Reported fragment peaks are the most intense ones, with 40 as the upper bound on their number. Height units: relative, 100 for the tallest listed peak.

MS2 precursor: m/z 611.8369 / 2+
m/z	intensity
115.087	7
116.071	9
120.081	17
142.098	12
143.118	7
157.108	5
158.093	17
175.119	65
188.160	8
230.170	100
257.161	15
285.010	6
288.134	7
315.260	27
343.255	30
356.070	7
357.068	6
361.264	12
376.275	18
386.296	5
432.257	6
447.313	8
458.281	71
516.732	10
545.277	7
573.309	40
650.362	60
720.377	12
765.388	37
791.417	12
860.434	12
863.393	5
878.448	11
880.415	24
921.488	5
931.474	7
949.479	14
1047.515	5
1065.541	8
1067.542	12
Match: [TMT6plex]-LN[Deamidated]DFASAVR
Estimated confidence: 99%
Could also be: nothing close
PTMs: a TMT 6/10/11-plex tag on the N-terminus and deamidation on N2 | Molecular formula: C51[13C]4H88N13[15N]O17 | Monoisotopic mass: 1221.6556 Da | Precursor error: +2.9 ppm | Intensity explained: 79% | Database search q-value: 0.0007 | Source protein: Cytochrome c oxidase subunit 5A, mitochondrial (Cox5a, P12787) | Residues: 95-103 | Precursor neutral mass: 1221.659 Da | Order not fixed by the main ion series: none
Ions assigned:
115.087	7	none
116.071	9	none
120.081	17	immonium F
142.098	12	none
143.118	7	none
157.108	5	y1-H2O
158.093	17	y1-NH3
175.119	65	y1
188.160	8	none
230.170	100	whole tag
257.161	15	y2-NH3
285.010	6	none
288.134	7	none
315.260	27	a1
343.255	30	b1
356.070	7	none
357.068	6	none
361.264	12	none
376.275	18	none
386.296	5	none
432.257	6	y4
447.313	8	none
458.281	71	b2
516.732	10	none
545.277	7	none
573.309	40	b3
650.362	60	y6
720.377	12	b4
765.388	37	y7
791.417	12	b5
860.434	12	b6-H2O
863.393	5	y8-NH3
878.448	11	b6
880.415	24	y8
921.488	5	a7
931.474	7	b7-H2O
949.479	14	b7
1047.515	5	none
1065.541	8	none
1067.542	12	none

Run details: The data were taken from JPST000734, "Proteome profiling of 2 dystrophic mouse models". The sample material stems from Mus musculus. Sample conditions: strain: C57BL/6 background; material: tibialis anterior muscle; health: mixed: healthy and Duchenne muscular dystrophy models; multiplexed genotypes: wild type, mdx, mdx52 (3 mice each); fraction: IEF fraction 06. Proteolytic enzyme: trypsin. Instrument used: Q Exactive. Fragmentation used: HCD.